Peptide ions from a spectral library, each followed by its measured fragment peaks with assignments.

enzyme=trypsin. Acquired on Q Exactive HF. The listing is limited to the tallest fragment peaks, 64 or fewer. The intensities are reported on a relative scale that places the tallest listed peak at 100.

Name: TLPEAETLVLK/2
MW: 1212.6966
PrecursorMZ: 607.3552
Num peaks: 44
120.081 100
127.743 6
129.102 35 y1-H2O
130.087 11 y1-NH3
136.076 16
143.118 9
147.113 24 y1
156.077 11
159.092 9
169.133 10
171.113 7
173.129 7
175.119 7
183.150 6
187.144 81 a2
199.108 27
199.181 25
201.124 10
215.139 14 b2
217.135 7
218.490 11
227.103 35
227.176 11
249.160 7
255.144 9
260.198 10 y2
262.118 87
284.356 7
298.139 16 int. PEA
303.100 5
330.180 14
347.208 42
375.204 29
415.217 10 int. AETL
415.275 7
427.181 17 int. PEAE
510.217 6
563.191 7
613.312 7
623.308 9 b6-H2O
641.311 17 b6
773.472 21 y7
902.519 9 y8
999.562 12 y9
ID confidence: 99%

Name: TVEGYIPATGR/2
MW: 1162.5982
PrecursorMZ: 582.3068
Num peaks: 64
120.081 10
126.055 5
128.107 5
129.066 5
129.102 34
130.087 5
136.076 38 imm(Y)
141.101 6 int. PA-CO
147.112 5
155.081 5 int. AT-H2O
156.077 5
158.092 8 y1-NH3
159.076 6 int. TG
159.113 4
169.097 6 int. PA
171.076 4
171.112 9
173.093 6 int. AT
173.128 100 a2
175.119 22 y1
183.149 4
185.092 5
187.071 4 int. EG
187.108 5
195.112 4
197.128 6
199.109 8
201.123 22 b2
207.111 4
209.140 5
215.139 11
218.434 4
225.124 4
240.134 5
261.126 4
270.144 7 int. PAT
286.140 4 int. VEG
304.127 4
322.138 5
326.170 4
333.189 4 y3
350.133 6 int. EGY
363.199 21
404.224 5 y4
441.245 5
478.224 7
484.255 13 y5-NH3
501.278 66 y5
565.263 15
572.298 5
612.378 4
614.360 12 y6
662.312 17
684.366 27
777.412 11
783.431 5
834.443 26 y8
840.450 4
856.485 5
857.474 5
860.410 6
866.476 4
945.480 7 y9-H2O
963.487 35 y9
ID confidence: 99%

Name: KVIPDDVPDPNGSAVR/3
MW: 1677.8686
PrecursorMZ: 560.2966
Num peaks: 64
120.081 24
127.086 7
129.102 100
130.050 7
130.065 8
130.086 9
136.076 97
141.102 9
143.118 9
147.112 11
155.081 8
156.076 6
158.092 7 y1-NH3
159.092 13
165.054 13
167.081 7
173.092 7
173.128 31
175.119 32 y1
182.081 13
183.149 11
185.091 16
197.165 12
201.123 16
210.160 6 b2-H2O
211.144 8 b2-NH3
212.103 13
213.087 31
215.139 6
217.081 9
225.098 6
226.154 6
240.134 15 int. SAV-H2O
257.160 6 y2-NH3
258.145 8 int. SAV
302.826 7
323.241 7 b3-H2O
328.113 41 int. PDD
341.256 18 b3
350.689 6 y7^2
385.219 19
399.187 16
427.183 30 int. PDDV
441.197 9 int. IPDD
471.338 6
489.279 26 y5
514.261 15
522.267 7
573.295 6
583.282 8
586.287 9 y6-NH3
601.293 10
603.320 25 y6
668.363 23 b6
669.357 7
682.353 7 y7-H2O
683.347 15 y7-NH3
685.328 6
700.373 89 y7
702.354 14
703.347 16 b14^2
730.336 15
767.421 10 b7
912.452 7 y9
ID confidence: 99%

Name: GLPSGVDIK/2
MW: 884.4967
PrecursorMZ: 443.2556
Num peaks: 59
120.081 26
129.066 6
129.102 100 y1-H2O
130.087 27 y1-NH3
132.102 5
136.076 30
139.086 5
141.102 9
143.118 53 a2
147.113 41 y1
156.077 21
157.097 20
157.133 8
158.092 8
159.092 7
159.112 6
169.097 7
169.134 7
171.114 9 b2
173.128 10
175.119 41
183.113 6
185.055 9
185.092 16
185.128 7
185.164 11
199.108 11
201.122 8
212.103 9
218.497 8
226.118 7 int. SGV-H2O
227.102 14
233.093 6
235.107 11
242.113 11 int. PSG
242.149 9
244.127 7 int. SGV
260.197 43 y2
272.124 6 int. GVD
305.128 8
305.272 6
312.166 6
313.187 17
329.191 13
344.111 8
350.040 6
359.156 19 int. SGVD
362.131 6
369.142 7
375.225 15 y3
414.243 7
426.205 7
456.208 39 int. PSGVD
456.285 10 y4-H2O
470.296 7
531.318 8 y5
612.348 22
618.345 25 y6
715.397 17 y7
ID confidence: 99%